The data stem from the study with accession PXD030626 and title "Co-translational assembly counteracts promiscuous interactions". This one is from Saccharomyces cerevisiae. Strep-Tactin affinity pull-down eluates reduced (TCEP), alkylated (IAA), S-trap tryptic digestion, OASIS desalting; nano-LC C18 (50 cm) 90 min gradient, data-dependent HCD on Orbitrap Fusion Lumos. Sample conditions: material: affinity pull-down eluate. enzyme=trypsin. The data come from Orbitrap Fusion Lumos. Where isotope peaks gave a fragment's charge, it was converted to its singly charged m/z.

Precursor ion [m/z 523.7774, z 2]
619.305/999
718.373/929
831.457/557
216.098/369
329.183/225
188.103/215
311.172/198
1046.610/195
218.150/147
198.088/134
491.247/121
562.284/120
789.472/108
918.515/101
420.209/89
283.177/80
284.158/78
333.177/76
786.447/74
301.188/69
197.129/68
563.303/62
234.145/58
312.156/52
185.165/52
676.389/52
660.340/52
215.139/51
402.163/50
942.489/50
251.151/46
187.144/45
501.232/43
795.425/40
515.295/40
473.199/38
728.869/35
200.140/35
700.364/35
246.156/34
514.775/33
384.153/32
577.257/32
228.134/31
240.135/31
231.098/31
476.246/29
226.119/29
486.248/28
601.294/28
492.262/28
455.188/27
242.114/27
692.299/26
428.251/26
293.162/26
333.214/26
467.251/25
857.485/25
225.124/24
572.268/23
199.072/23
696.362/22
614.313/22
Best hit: NTLVGAASDAK - 99%
Modified residues: none | Calculated mass: 1045.5404 Da | Error: -0.1 ppm | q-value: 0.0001 | Organism: Saccharomyces cerevisiae | Order not shown by the fragments: N1-T2, A10-K11
Assignments: 218.150 y2+, 333.177 y3+, 420.209 y4+, 491.247 y5+, 562.284 y6+, 619.305 y7+, 718.373 y8+, 831.457 y9+, 216.098 b2+, 329.183 b3+, 428.251 b4+, 200.140 y2-H2O+, 601.294 y7-H2O+, 700.364 y8-H2O+, 198.088 b2-H2O+, 199.072 b2-NH3+, 311.172 b3-H2O+, 312.156 b3-NH3+, 696.362 b8-H2O+, 188.103 a2+, 301.188 a3+, 514.775 p-H2O++, 187.144 TL-CO internal, 197.129 TL-H2O internal, 215.139 TL internal, 228.134 VGA internal